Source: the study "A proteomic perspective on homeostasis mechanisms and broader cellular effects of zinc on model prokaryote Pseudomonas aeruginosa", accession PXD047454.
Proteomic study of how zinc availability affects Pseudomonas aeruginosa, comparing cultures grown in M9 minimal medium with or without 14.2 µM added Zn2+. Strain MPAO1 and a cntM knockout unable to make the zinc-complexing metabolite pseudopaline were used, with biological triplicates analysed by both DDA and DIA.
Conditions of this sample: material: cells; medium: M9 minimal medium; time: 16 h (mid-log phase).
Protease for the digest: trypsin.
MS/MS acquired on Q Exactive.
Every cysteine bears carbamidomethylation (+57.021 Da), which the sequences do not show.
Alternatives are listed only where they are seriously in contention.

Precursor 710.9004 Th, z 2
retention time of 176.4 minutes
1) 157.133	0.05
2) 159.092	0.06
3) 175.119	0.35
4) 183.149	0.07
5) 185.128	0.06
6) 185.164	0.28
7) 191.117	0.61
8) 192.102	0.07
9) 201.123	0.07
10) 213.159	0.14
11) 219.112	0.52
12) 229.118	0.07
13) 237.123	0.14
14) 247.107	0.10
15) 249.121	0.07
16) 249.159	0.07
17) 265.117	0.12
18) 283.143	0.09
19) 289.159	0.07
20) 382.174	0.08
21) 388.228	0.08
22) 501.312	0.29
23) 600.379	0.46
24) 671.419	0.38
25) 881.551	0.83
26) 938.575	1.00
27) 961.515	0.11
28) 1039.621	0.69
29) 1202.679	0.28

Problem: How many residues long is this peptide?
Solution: 13 residues in total.

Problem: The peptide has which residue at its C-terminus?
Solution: The residue is arginine (R).

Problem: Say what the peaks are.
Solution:
m/z 175.119: y1
m/z 289.159: y2
m/z 388.228: y3
m/z 501.312: y4
m/z 600.379: y5
m/z 671.419: y6
m/z 881.551: y8
m/z 938.575: y9
m/z 1039.621: y10
m/z 1202.679: y11
m/z 219.112: b2
m/z 382.174: b3
m/z 191.117: a2
m/z 157.133: internal LA-28
m/z 185.128: internal LA
m/z 185.164: internal VL-28
m/z 213.159: internal VL
m/z 237.123: internal YT-28
m/z 247.107: internal YT-18
m/z 265.117: internal YT

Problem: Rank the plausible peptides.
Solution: AFYTGPLAVLVNR
Certainty: high